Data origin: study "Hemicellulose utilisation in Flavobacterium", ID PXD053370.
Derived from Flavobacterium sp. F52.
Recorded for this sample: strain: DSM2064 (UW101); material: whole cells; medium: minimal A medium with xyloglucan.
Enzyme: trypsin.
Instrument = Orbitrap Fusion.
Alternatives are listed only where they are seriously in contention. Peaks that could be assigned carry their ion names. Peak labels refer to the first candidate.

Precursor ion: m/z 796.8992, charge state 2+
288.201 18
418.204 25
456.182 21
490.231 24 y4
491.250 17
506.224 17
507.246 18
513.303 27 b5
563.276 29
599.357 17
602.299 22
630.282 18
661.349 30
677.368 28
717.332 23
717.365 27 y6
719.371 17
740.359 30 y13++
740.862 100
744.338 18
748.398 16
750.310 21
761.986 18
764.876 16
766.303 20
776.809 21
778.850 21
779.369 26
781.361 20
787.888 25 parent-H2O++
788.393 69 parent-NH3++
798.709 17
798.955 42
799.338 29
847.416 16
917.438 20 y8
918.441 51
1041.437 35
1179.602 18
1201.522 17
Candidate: IKGDVYAEQVNNSR (confidence 90%)
Modified residues: none; Formula: C67H109N21O24; Matched intensity: 21%; Bonds covered: 5 of 13; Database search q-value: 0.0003; Protein match: Efflux transporter, RND family, MFP subunit (NU08_2589, A0A444VXL5); Protein positions: 189-202